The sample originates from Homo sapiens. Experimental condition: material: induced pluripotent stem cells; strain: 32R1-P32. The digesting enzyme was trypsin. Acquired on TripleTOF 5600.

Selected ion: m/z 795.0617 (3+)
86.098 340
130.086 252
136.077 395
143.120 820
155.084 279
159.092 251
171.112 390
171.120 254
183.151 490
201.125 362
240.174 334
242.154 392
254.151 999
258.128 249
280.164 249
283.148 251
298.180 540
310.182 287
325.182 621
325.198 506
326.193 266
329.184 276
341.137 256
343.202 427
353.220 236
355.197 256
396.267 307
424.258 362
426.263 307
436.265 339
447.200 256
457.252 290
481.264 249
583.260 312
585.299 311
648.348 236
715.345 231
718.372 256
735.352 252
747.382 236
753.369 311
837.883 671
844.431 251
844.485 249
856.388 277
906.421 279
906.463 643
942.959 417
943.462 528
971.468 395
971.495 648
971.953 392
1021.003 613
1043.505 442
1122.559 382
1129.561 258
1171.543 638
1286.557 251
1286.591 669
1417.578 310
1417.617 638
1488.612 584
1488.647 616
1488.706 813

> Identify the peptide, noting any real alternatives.
  AVATVGPISVAMDAGHSSFQFYK (0.99)

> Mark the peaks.
254.151 → int VGP
143.120 → a2
837.883 → y15(2+)
1286.591 → y11
1171.543 → y10
1417.617 → y12
325.182 → b4-18
1488.647 → y13
1021.003 → y19(2+)
298.180 → int PIS
943.462 → y17(2+) isotope
1043.505 → y8
343.202 → b4
942.959 → y17(2+)
136.077 → Y immonium
971.468 → y18(2+)
242.154 → b3
171.112 → b2
201.125 → int TV
424.258 → b5-18
86.098 → L/I immonium
585.299 → y4
457.252 → y3
310.182 → y2
155.084 → int GP
906.421 → y7
329.184 → int ATVG
355.197 → int TVGP
130.086 → y1-17
715.345 → y5-17

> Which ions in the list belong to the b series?
b2, b3 and b4.

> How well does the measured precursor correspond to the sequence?
The calculated m/z is 795.0632, so the error is -1.9 ppm.

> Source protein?
Cathepsin L2 (CTSV, O60911), residues 239 to 261.